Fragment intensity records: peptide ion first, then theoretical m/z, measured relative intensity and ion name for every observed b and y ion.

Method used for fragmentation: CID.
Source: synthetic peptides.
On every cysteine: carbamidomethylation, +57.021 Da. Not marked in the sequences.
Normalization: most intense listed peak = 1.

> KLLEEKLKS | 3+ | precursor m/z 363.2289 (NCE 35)
238.1656 ... 0.065 "y4^2";
242.1863 ... 0.032 "b2";
302.6869 ... 1.000 "y5^2";
347.2289 ... 0.097 "y3";
423.7502 ... 0.387 "y7^2";
427.7709 ... 0.032 "b7^2";
480.2922 ... 0.709 "y8^2";
484.3130 ... 0.323 "b4";
491.8184 ... 0.097 "b8^2";
733.4091 ... 0.065 "y6"

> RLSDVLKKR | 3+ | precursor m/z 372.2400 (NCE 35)
175.1190 ... 0.140 "y1";
216.1581 ... 0.040 "y3^2";
272.7001 ... 0.140 "y4^2";
303.2139 ... 0.200 "y2";
322.2343 ... 1.000 "y5^2";
357.2245 ... 0.020 "b3";
431.3089 ... 0.380 "y3";
470.8005 ... 0.110 "b8^2";
472.2514 ... 0.790 "b4";
479.8058 ... 0.030 "y8^2";
544.3929 ... 0.110 "y4";
571.3198 ... 0.230 "b5";
684.4039 ... 0.100 "b6";
812.4988 ... 0.030 "b7"

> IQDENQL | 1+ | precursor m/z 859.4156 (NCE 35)
242.1499 ... 0.010 "b2";
357.1768 ... 0.100 "b3";
374.2034 ... 0.110 "y3";
486.2195 ... 0.160 "b4";
503.2460 ... 0.060 "y4";
600.2624 ... 0.510 "b5";
618.2729 ... 0.330 "y5";
728.3210 ... 1.000 "b6";
746.3315 ... 0.070 "y6"

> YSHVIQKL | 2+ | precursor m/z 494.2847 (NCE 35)
244.1186 ... 0.020 "b4^2";
251.1026 ... 0.040 "b2";
260.1969 ... 0.150 "y2";
364.6899 ... 0.020 "b6^2";
369.2371 ... 1.000 "y6^2";
388.2554 ... 0.210 "y3";
412.7531 ... 0.160 "y7^2";
428.7374 ... 0.290 "b7^2";
487.2299 ... 0.160 "b4";
501.3395 ... 0.130 "y4";
600.4079 ... 0.370 "y5";
728.3726 ... 0.350 "b6";
737.4669 ... 0.110 "y6";
824.4988 ... 0.020 "y7";
856.4676 ... 0.050 "b7"

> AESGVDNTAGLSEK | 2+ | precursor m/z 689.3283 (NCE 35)
201.0870 ... 0.020 "b2";
276.1554 ... 0.040 "y2";
288.1190 ... 0.060 "b3";
345.1405 ... 0.040 "b4";
363.1874 ... 0.430 "y3";
444.2089 ... 0.170 "b5";
476.2715 ... 0.060 "y4";
517.2617 ... 0.030 "y10^2";
533.2930 ... 0.300 "y5";
545.7724 ... 0.020 "y11^2";
559.2358 ... 0.110 "b6";
589.2884 ... 1.000 "y12^2";
604.3301 ... 0.230 "y6";
653.8097 ... 0.090 "y13^2";
673.2787 ... 0.080 "b7";
705.3777 ... 0.140 "y7";
774.3264 ... 0.070 "b8";
819.4207 ... 0.230 "y8";
845.3635 ... 0.080 "b9";
902.3850 ... 0.020 "b10";
934.4476 ... 0.850 "y9";
1015.4691 ... 0.220 "b11";
1033.5160 ... 0.100 "y10";
1090.5375 ... 0.160 "y11";
1102.5011 ... 0.030 "b12";
1177.5696 ... 0.220 "y12";
1231.5437 ... 0.030 "b13"

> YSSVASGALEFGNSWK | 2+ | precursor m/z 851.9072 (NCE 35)
251.1026 ... 0.030 "b2";
333.1921 ... 0.080 "y2";
338.1347 ... 0.030 "b3";
420.2242 ... 0.120 "y3";
437.2031 ... 0.040 "b4";
490.7455 ... 0.100 "y8^2";
508.2402 ... 0.070 "b5";
534.2671 ... 0.160 "y4";
591.2885 ... 0.420 "y5";
595.2722 ... 0.090 "b6";
598.2908 ... 0.030 "y11^2";
633.8093 ... 0.030 "y12^2";
652.2937 ... 0.070 "b7";
683.3435 ... 0.020 "y13^2";
723.3308 ... 0.120 "b8";
726.8595 ... 0.220 "y14^2";
738.3569 ... 0.790 "y6";
770.3755 ... 0.060 "y15^2";
836.4149 ... 0.340 "b9";
867.3995 ... 0.700 "y7";
965.4575 ... 0.260 "b10";
980.4836 ... 0.690 "y8";
1051.5208 ... 0.300 "y9";
1108.5422 ... 0.690 "y10";
1112.5259 ... 0.140 "b11";
1169.5474 ... 0.130 "b12";
1195.5742 ... 1.000 "y11";
1266.6113 ... 0.770 "y12";
1283.5902 ... 0.090 "b13";
1365.6797 ... 0.090 "y13";
1370.6223 ... 0.090 "b14";
1452.7118 ... 0.090 "y14";
1539.7438 ... 0.040 "y15";
1556.7015 ... 0.120 "b15"

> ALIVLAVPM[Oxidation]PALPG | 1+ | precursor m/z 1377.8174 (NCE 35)
454.2660 ... 0.020 "y5";
510.3650 ... 0.020 "b5";
581.4021 ... 0.090 "b6";
680.4705 ... 0.270 "b7";
698.3542 ... 0.700 "y7";
777.5233 ... 0.010 "b8";
797.4226 ... 0.030 "y8";
868.4597 ... 0.030 "y9";
924.5587 ... 0.130 "b9";
981.5438 ... 0.010 "y10";
1021.6115 ... 0.010 "b10";
1092.6486 ... 0.110 "b11";
1205.7327 ... 1.000 "b12";
1302.7854 ... 0.030 "b13"

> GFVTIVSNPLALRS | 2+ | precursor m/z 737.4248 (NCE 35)
262.1510 ... 0.130 "y2";
304.1656 ... 0.040 "b3";
375.2350 ... 0.140 "y3";
405.2133 ... 0.060 "b4";
446.2722 ... 0.180 "y4";
518.2973 ... 0.210 "b5";
559.3562 ... 0.020 "y5";
585.8457 ... 0.050 "y11^2";
617.3657 ... 0.230 "b6";
635.3799 ... 0.080 "y12^2";
656.4090 ... 0.670 "y6";
684.9036 ... 0.550 "b13^2";
704.3978 ... 0.240 "b7";
708.9141 ... 0.030 "y13^2";
770.4519 ... 0.530 "y7";
818.4407 ... 0.150 "b8";
857.4839 ... 0.710 "y8";
915.4935 ... 0.010 "b9";
956.5524 ... 1.000 "y9";
1028.5775 ... 0.110 "b10";
1069.6365 ... 0.110 "y10";
1099.6146 ... 0.130 "b11";
1170.6841 ... 0.120 "y11";
1212.6987 ... 0.180 "b12";
1269.7526 ... 0.010 "y12"

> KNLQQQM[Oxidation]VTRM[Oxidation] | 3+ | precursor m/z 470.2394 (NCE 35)
242.6475 ... 0.059 "b4^2";
243.1452 ... 0.059 "b2";
306.6768 ... 0.265 "b5^2";
335.1566 ... 0.118 "y5^2";
356.2292 ... 0.235 "b3";
370.7061 ... 0.500 "b6^2";
399.1859 ... 0.765 "y6^2";
423.2020 ... 0.735 "y3";
444.2238 ... 1.000 "b7^2";
463.2151 ... 0.294 "y7^2";
484.2878 ... 0.412 "b4";
493.7580 ... 0.235 "b8^2";
522.2704 ... 0.794 "y4";
527.2444 ... 0.471 "y8^2";
583.7864 ... 0.382 "y9^2";
612.3464 ... 0.294 "b5";
622.3324 ... 0.059 "b10^2";
640.8079 ... 0.353 "y10^2";
669.3058 ... 0.588 "y5";
740.4050 ... 0.088 "b6";
797.3644 ... 0.147 "y6"

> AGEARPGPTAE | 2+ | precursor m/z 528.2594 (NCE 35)
219.0975 ... 0.070 "y2";
243.1270 ... 0.020 "b5^2";
258.1085 ... 0.040 "b3";
320.1452 ... 0.020 "y3";
329.1456 ... 0.080 "b4";
368.6905 ... 0.020 "b8^2";
399.7089 ... 0.030 "y8^2";
417.1980 ... 0.050 "y4";
419.2143 ... 0.090 "b9^2";
454.7329 ... 0.630 "b10^2";
464.2302 ... 0.120 "y9^2";
474.2195 ... 0.200 "y5";
485.2467 ... 1.000 "b5";
492.7409 ... 0.130 "y10^2";
571.2722 ... 0.750 "y6";
582.2994 ... 0.020 "b6";
639.3209 ... 0.100 "b7";
727.3734 ... 0.140 "y7";
736.3737 ... 0.030 "b8";
798.4105 ... 0.130 "y8";
837.4213 ... 0.150 "b9";
908.4584 ... 0.180 "b10";
927.4531 ... 0.030 "y9"

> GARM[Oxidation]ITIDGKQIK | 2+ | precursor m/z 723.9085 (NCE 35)
260.1969 ... 0.050 "y2";
285.1670 ... 0.040 "b3";
388.2554 ... 0.090 "y3";
432.2024 ... 0.050 "b4";
437.7262 ... 0.020 "b8^2";
451.7689 ... 0.020 "y8^2";
508.3109 ... 0.020 "y9^2";
516.3504 ... 0.030 "y4";
530.2844 ... 0.050 "b10^2";
545.2864 ... 0.140 "b5";
573.3719 ... 0.930 "y5";
581.8287 ... 0.020 "y10^2";
594.3137 ... 0.440 "b11^2";
646.3341 ... 0.110 "b6";
650.8557 ... 0.810 "b12^2";
659.8792 ... 0.430 "y11^2";
688.3988 ... 0.180 "y6";
695.3978 ... 0.240 "y12^2";
759.4182 ... 0.200 "b7";
801.4828 ... 0.060 "y7";
874.4451 ... 1.000 "b8";
902.5306 ... 0.070 "y8";
931.4666 ... 0.050 "b9";
1015.6146 ... 0.080 "y9";
1059.5615 ... 0.270 "b10";
1162.6500 ... 0.030 "y10";
1187.6201 ... 0.090 "b11";
1300.7042 ... 0.090 "b12";
1318.7511 ... 0.040 "y11"

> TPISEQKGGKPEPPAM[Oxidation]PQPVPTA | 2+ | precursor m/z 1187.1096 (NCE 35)
387.2238 ... 0.010 "y4";
612.3351 ... 0.110 "y6";
656.3250 ... 0.010 "b6";
709.3879 ... 0.030 "y7";
738.3818 ... 0.020 "y14^2";
759.4016 ... 0.020 "b15^2";
795.4033 ... 0.020 "y16^2";
841.4414 ... 0.010 "b8";
881.4456 ... 0.180 "b17^2";
898.4629 ... 0.040 "b9";
945.4749 ... 0.040 "b18^2";
994.0013 ... 0.100 "b19^2";
1024.5132 ... 0.580 "y10";
1026.5579 ... 0.020 "b10";
1043.5355 ... 1.000 "b20^2";
1088.0593 ... 0.230 "y21^2";
1092.0619 ... 0.040 "b21^2";
1121.5659 ... 0.010 "y11";
1123.6106 ... 0.340 "b11";
1142.5857 ... 0.130 "b22^2";
1250.6085 ... 0.250 "y12";
1252.6532 ... 0.020 "b12";
1347.6613 ... 0.010 "y13";
1349.7059 ... 0.600 "b13";
1446.7587 ... 0.030 "b14";
1761.8840 ... 0.180 "b17"

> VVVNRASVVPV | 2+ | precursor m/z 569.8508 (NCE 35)
215.1390 ... 0.410 "y2";
314.2074 ... 0.170 "y3";
413.2758 ... 0.030 "y4";
462.7849 ... 0.080 "b9^2";
470.7823 ... 0.030 "y9^2";
511.3113 ... 0.050 "b10^2";
520.3166 ... 0.010 "y10^2";
639.3937 ... 0.020 "b6";
726.4257 ... 0.020 "b7";
727.4461 ... 0.010 "y7";
825.4941 ... 0.340 "b8";
924.5625 ... 1.000 "b9";
940.5574 ... 0.030 "y9"

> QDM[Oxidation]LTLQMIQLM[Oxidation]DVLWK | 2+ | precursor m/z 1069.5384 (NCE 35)
333.1921 ... 0.095 "y2";
391.1282 ... 0.036 "b3";
446.2762 ... 0.226 "y3";
504.2122 ... 0.036 "b4";
524.7784 ... 0.036 "y8^2";
545.3446 ... 0.131 "y4";
605.2599 ... 0.071 "b5";
660.3715 ... 0.167 "y5";
718.3440 ... 0.107 "b6";
767.4120 ... 0.024 "y12^2";
807.4069 ... 0.333 "y6";
817.9359 ... 0.012 "y13^2";
846.4026 ... 0.155 "b7";
874.4779 ... 0.036 "y14^2";
920.4910 ... 0.428 "y7";
947.9956 ... 0.060 "y15^2";
977.4431 ... 0.179 "b8";
1005.5091 ... 0.119 "y16^2";
1048.5496 ... 1.000 "y8";
1090.5271 ... 0.190 "b9";
1161.6337 ... 0.619 "y9";
1218.5857 ... 0.143 "b10";
1292.6741 ... 0.726 "y10";
1331.6698 ... 0.095 "b11";
1420.7327 ... 0.655 "y11";
1478.7052 ... 0.071 "b12";
1533.8168 ... 0.322 "y12";
1593.7321 ... 0.036 "b13";
1634.8645 ... 0.179 "y13";
1692.8005 ... 0.155 "b14";
1747.9485 ... 0.036 "y14";
1805.8846 ... 0.107 "b15";
1894.9839 ... 0.012 "y15";
1991.9639 ... 0.024 "b16"